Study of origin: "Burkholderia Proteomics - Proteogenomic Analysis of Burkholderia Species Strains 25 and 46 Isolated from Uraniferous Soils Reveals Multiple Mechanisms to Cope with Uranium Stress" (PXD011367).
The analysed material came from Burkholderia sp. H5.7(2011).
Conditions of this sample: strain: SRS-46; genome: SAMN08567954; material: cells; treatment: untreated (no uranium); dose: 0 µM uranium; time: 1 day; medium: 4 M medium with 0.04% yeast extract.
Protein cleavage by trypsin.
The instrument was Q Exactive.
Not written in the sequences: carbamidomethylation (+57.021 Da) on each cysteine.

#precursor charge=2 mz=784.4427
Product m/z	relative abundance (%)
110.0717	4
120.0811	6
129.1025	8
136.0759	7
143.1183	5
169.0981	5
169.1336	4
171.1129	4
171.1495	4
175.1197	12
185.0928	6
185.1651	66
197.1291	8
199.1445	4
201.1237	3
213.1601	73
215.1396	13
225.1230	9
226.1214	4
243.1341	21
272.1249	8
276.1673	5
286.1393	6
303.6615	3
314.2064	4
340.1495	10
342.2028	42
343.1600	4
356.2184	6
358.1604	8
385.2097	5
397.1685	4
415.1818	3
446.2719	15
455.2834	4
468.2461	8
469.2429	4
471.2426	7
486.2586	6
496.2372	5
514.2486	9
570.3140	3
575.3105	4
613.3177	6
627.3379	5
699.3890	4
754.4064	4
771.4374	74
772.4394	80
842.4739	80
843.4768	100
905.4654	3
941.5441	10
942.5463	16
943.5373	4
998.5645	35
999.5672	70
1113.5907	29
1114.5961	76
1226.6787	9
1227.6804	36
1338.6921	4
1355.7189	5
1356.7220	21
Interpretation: not identified